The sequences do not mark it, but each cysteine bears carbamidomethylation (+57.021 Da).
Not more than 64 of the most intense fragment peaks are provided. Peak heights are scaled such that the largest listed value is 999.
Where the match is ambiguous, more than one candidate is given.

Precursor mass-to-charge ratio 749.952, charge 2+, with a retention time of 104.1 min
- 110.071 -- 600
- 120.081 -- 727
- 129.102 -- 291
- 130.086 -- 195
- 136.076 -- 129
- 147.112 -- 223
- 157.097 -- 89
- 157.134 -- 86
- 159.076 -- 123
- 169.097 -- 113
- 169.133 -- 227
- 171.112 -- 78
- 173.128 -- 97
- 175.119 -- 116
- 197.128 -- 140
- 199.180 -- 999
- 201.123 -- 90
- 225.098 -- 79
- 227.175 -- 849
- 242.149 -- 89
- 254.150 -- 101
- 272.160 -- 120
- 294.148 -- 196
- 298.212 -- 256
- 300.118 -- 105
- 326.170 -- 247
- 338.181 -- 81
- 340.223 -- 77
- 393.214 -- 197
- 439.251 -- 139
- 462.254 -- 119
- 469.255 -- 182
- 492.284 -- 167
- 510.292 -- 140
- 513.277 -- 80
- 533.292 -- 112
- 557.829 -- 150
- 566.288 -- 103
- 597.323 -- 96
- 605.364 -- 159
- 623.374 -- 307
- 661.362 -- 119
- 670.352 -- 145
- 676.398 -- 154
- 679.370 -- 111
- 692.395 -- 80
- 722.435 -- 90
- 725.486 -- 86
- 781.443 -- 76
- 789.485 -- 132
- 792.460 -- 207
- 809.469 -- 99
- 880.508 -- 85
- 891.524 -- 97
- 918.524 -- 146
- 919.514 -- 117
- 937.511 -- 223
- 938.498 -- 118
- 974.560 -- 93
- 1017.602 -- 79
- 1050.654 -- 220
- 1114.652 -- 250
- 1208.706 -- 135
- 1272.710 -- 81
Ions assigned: 129.102 [y1-18] | 130.086 [y1-17] | 147.112 [y1] | 199.180 [a2] | 227.175 [b2] | 254.150 [internal-LAS-18] | 272.160 [internal-LAS] | 294.148 [y2] | 298.212 [b3] | 326.170 [internal-PVE] | 393.214 [y3] | 439.251 [internal-PVEL] | 492.284 [y4] | 510.292 [internal-PVELA] | 557.829 [y10^2+] | 605.364 [y5] | 623.374 [internal-PVELAL] | 676.398 [y6] | 692.395 [b7-18] | 725.486 [y7-64] | 789.485 [y7] | 918.524 [y8] | 1017.602 [y9] | 1050.654 [y10-64] | 1114.652 [y10] | 1272.710 [y12]
Assignment: ILASPVELALVVM[Oxidation]K 99%
Mods: oxidation on M13 | Elemental formula: C69H123N15O19S | Calculated mass: 1497.8840 Da | Intensity explained: 52% | Backbone bonds with an ion: 12 of 13 | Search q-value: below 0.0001 | Protein match: UDP-glucose:glycoprotein glucosyltransferase 1 (UGGT1, Q9NYU2) | Neutral mass: 1497.889 Da | Order not fixed by the main ion series: none

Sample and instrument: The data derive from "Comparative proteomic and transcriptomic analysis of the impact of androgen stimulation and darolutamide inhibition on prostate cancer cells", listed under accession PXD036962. The material is from Homo sapiens. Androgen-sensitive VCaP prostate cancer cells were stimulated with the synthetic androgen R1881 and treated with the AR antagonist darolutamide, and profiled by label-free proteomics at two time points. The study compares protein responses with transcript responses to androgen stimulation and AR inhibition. Experimental condition: strain: VCaP; material: prostate cancer cell line. Enzyme: trypsin. Fragmentation by HCD; spectra measured on Q Exactive Plus.